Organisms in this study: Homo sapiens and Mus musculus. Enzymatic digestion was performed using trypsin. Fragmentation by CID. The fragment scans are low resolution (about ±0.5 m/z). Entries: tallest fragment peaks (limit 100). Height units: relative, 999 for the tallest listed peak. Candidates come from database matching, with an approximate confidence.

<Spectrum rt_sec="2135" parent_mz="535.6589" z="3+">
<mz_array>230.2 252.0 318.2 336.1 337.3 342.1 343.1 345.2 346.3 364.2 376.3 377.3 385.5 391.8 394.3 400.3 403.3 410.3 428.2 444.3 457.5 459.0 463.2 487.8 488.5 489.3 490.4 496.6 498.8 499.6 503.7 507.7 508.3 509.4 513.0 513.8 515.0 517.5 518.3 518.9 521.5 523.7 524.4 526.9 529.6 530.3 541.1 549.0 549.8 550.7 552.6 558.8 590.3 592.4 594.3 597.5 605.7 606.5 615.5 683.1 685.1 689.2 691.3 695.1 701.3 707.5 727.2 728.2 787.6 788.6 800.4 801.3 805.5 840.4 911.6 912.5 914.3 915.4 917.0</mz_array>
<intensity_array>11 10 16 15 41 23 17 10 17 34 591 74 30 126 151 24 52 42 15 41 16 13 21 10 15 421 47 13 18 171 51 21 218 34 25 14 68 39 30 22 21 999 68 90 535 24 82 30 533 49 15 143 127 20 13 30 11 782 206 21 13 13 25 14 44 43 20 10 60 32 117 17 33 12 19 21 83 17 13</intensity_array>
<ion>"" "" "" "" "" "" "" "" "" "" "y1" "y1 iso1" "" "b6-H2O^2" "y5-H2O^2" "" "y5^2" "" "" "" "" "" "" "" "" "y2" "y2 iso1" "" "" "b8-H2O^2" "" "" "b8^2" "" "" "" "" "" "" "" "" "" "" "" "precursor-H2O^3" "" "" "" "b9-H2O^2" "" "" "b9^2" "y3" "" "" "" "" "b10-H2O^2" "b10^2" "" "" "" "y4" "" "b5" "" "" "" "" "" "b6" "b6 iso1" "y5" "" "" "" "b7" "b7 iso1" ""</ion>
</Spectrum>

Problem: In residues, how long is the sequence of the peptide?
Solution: 11 residues in total.

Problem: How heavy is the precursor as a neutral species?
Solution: The value is 1603.955 Da, the product of (m/z − 1.00728) and 3.

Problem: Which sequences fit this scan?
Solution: [TMT6plex]-VSSPTVNTTLK[TMT6plex] (0.99)

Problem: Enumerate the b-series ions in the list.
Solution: b5, b6, b7, b8, b9 and b10.

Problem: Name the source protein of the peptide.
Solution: Kinesin light chain 4 (Klc4, Q9DBS5, Mus musculus), residues 458 to 468.

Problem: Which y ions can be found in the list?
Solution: y1, y2, y3, y4 and y5.